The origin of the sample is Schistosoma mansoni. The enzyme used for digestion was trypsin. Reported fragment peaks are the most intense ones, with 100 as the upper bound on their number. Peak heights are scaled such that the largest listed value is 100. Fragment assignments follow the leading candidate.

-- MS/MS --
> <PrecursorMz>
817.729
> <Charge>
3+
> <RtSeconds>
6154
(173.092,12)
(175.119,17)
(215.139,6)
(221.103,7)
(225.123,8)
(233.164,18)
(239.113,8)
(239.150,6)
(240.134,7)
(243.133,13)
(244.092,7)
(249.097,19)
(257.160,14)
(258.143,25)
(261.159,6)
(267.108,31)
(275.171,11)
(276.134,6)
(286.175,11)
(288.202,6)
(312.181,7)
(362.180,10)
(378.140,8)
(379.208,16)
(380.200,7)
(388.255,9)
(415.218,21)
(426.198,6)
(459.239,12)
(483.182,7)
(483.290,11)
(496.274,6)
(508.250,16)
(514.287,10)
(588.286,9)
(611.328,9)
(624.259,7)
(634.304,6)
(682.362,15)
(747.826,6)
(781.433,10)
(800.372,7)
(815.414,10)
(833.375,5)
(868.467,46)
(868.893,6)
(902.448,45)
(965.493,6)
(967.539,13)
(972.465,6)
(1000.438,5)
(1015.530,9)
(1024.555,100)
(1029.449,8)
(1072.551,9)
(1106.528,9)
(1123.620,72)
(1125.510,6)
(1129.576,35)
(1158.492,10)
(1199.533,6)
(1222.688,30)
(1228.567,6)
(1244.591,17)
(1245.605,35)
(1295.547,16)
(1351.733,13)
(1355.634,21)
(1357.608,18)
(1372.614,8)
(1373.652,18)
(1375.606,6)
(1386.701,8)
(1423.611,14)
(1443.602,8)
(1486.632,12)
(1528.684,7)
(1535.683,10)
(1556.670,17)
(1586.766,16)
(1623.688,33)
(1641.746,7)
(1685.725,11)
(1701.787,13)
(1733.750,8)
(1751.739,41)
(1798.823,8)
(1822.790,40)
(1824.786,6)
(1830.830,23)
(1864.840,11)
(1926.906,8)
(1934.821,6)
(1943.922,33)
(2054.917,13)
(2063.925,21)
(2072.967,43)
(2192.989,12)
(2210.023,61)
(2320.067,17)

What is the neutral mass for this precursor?
2450.165 Da, obtained as 3 × (m/z − 1.00728).

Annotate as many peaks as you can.
275.171 = y(2)+ +QK, 388.255 = y(3)+ +L, 1386.701 = y(12)+, 1586.766 = y(14)+ +AE, 1701.787 = y(15)+ +D, 1830.830 = y(16)+ +E, 1943.922 = y(17)+ +I, 972.465 = y(17)++, 2072.967 = y(18)+ +E, 2210.023 = y(19)+ +H, 379.208 = b(3)+ +IQH, 508.250 = b(4)+ +E, 1864.840 = b(16)+, 2063.925 = b(18)+ +QA, 257.160 = y(2)-H2O+, 258.143 = y(2)-NH3+, 1926.906 = y(17)-NH3+, 2192.989 = y(19)-NH3+, 2320.067 = y(20)-H2O+, 225.123 = b(2)-NH3+, 362.180 = b(3)-NH3+

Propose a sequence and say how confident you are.
- IQHEIEDAEERADQAEQALQK - confident
Likely co-fragmented peptide: IFQDGGISNLEFHR (2+), giving 175.119 = y(1)+, 261.159 = b(2)+, 588.286 = y(4)+, 815.414 = y(6)+, 902.448 = y(7)+, 1015.530 = y(8)+, 1072.551 = y(9)+, 1129.576 = y(10)+, 1244.591 = y(11)+